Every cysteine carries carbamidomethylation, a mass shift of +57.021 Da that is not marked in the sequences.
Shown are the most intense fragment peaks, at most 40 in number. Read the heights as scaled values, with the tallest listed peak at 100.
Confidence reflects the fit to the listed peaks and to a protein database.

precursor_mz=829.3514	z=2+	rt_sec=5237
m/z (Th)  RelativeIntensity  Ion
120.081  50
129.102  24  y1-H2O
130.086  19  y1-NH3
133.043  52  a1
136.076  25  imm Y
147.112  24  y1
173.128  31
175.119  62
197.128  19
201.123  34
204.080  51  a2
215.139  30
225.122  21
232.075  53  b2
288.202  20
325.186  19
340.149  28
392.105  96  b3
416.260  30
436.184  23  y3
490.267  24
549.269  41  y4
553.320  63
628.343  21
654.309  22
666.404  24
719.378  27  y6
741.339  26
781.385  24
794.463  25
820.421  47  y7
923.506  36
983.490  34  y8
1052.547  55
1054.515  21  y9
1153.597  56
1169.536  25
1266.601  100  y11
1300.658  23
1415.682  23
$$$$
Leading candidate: CACPDAYTGILCEK (confidence 99%)
Mods: only the fixed ones
Calculated mass: 1656.6946 Da
Precursor error: -3.8 ppm
Explained intensity: 45%
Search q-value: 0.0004
Protein: Netrin-G1 (Ntng1, Q8R4G0)
Protein positions: 486-499
Species: Mus musculus
Precursor neutral mass: 1656.688 Da
Likely co-fragmented peptide: ELDFTEEQIHQIR (2+), giving y1 175.119, y2 288.202, y3 416.260, y4 553.320, y5 666.404, y6 794.463, y7 923.506, y8 1052.547, y9 1153.597, y10 1300.658, y11 1415.682

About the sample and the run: The sample derives from Mus musculus. The sample: genotype: wild type. The peptides result from digestion with trypsin. Instrument: Q Exactive Plus, HCD.